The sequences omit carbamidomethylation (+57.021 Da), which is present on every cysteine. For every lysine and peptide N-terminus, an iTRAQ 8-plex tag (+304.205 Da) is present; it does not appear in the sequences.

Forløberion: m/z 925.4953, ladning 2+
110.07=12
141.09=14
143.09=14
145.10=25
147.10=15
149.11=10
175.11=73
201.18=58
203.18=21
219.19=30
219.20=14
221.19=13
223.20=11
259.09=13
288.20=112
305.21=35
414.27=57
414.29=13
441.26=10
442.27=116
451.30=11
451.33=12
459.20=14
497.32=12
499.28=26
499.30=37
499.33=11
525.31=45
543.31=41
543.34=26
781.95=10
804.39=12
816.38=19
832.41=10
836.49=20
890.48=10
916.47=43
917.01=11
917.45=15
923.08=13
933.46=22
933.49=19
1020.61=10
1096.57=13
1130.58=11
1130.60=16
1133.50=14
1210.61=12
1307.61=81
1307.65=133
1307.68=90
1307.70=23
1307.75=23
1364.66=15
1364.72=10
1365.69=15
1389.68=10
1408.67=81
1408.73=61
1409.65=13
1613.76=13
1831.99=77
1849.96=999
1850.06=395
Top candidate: HTPNYGGVMLWDR
Estimated probability: 90%
PTMs: only the fixed ones; Chemical formula: C76[13C]7H124N23[15N]O22S; Calculated monoisotopic mass: 1848.9248 Da; Measured neutral mass: 1848.976 Da; Residues whose order the peaks leave open: P3-Y5, G6-V8, M9-R13
Fragment matches:
- 305.21: whole tag
- 442.27: b1
- 459.20: y3-NH3
- 543.31: b2
- 916.47: p-H2O++
- 933.46: y8
- 1130.58: b8
- 1307.61: y11

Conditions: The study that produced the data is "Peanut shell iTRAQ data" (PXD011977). The analysed material came from Arachis hypogaea. Experimental condition: run type: fraction series; material: shell; extract: high-pH reversed-phase peptide fraction; itraq channels: mixed treatment conditions. Proteolysis: trypsin. What were the spectra measured on? TripleTOF 5600.